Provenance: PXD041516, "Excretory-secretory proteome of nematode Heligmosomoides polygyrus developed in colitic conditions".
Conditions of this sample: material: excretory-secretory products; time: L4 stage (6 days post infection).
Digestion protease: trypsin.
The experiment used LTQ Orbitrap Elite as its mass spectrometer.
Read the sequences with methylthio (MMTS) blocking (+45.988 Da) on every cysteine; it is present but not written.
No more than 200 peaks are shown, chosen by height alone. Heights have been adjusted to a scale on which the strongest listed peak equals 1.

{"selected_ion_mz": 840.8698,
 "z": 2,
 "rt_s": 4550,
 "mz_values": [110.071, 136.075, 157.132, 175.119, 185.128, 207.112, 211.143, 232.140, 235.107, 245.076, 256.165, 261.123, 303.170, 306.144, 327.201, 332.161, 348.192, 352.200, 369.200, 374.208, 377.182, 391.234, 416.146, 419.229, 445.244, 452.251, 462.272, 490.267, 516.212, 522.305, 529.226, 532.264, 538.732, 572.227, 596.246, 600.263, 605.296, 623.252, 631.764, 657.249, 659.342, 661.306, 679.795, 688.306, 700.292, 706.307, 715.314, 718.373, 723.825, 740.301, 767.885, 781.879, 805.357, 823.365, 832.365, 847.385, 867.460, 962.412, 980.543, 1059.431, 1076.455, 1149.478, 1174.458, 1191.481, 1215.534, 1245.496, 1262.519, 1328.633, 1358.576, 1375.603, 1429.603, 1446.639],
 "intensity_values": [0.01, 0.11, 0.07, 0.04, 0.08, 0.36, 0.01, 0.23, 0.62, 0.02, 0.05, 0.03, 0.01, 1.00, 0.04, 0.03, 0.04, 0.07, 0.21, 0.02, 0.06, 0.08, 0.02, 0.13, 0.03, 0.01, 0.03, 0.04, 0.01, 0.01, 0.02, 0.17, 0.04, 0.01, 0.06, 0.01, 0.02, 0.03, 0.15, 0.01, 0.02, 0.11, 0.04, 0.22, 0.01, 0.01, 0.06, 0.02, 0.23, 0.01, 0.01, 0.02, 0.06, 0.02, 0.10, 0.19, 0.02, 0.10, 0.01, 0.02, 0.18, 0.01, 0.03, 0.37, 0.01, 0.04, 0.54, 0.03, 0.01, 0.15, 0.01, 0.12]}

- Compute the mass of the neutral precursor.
  In daltons, 1679.725, from (m/z − 1.00728) × 2.

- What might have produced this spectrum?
  AYALADNDWEYHGR (99%)

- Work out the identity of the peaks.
  110.071 (H immonium), 136.075 (Y immonium), 157.132 (int AL-CO), 175.119 (y(1)), 185.128 (int AL), 207.112 (a(2)), 232.140 (y(2)), 235.107 (b(2)), 256.165 (int ALA), 306.144 (b(3)), 348.192 (int YAL), 369.200 (y(3)), 391.234 (a(4)), 419.229 (b(4)), 462.272 (a(5)), 490.267 (b(5)), 532.264 (y(4)), 538.732 (y(8)(2+)), 596.246 (y(9)(2+)), 605.296 (b(6)), 623.252 (y(10)-NH3(2+)), 631.764 (y(10)(2+)), 661.306 (y(5)), 679.795 (y(11)-NH3(2+)), 688.306 (y(11)(2+)), 715.314 (y(12)-NH3(2+)), 723.825 (y(12)(2+)), 805.357 (y(13)(2+)), 832.365 (parent-NH3(2+)), 847.385 (y(6)), 962.412 (y(7)), 1059.431 (y(8)-NH3), 1076.455 (y(8)), 1149.478 (b(10)), 1174.458 (y(9)-NH3), 1191.481 (y(9)), 1245.496 (y(10)-NH3), 1262.519 (y(10)), 1358.576 (y(11)-NH3), 1375.603 (y(11)), 1429.603 (y(12)-NH3), 1446.639 (y(12))

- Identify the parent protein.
  Sushi domain-containing protein (HPBE_LOCUS4419, A0A183FDQ8), residues 18 to 31.